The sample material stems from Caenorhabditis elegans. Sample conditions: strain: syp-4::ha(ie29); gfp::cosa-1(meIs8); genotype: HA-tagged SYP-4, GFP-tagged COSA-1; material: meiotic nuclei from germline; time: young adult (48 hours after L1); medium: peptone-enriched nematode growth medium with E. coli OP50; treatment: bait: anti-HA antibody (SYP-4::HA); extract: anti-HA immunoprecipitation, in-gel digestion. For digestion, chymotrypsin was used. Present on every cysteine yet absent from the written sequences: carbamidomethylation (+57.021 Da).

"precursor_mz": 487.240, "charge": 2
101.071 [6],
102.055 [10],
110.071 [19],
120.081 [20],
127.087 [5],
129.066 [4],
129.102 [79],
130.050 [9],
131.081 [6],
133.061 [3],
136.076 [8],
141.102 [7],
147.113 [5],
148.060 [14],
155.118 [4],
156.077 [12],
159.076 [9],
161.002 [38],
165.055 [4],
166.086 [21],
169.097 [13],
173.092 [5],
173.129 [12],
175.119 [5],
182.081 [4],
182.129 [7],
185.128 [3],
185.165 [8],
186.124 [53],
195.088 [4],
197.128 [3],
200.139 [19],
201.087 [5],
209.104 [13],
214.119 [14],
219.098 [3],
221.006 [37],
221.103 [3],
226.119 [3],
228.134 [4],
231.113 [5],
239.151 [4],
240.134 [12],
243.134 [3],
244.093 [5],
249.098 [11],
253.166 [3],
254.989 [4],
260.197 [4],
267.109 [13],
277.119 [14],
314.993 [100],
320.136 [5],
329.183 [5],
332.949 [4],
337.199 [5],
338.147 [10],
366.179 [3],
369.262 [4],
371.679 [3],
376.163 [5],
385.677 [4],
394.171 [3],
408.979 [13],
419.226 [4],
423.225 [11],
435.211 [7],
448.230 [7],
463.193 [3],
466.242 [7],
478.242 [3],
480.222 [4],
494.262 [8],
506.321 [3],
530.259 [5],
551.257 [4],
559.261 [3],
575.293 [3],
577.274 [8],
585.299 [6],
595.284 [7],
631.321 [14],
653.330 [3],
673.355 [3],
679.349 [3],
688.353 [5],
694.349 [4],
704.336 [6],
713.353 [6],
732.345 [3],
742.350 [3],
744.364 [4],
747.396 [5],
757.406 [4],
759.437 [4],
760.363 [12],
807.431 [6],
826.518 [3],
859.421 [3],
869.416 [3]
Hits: {"NVEHAKEF": "fair, 70%", "NVEHAQIY": "speculative, 25%"}
More than one peptide fits the precursor and some of the fragments.
Measured neutral mass: 972.465 Da
Peak identities, taking the likeliest candidate:
186.124  a2
166.086  y1
120.081  immonium F
110.071  immonium H
631.321  y5
277.119  y2-H2O
214.119  b2
760.363  y6
423.225  y3
338.147  int. EHA
102.055  immonium E
494.262  y4
466.242  int. EHAK
320.136  int. EHA-H2O
329.183  int. AKE
337.199  int. HAK
480.222  b4
551.257  b5
463.193  b4-NH3
679.349  b6
366.179  int. VEH
371.679  y6-H2O++
742.350  y6-H2O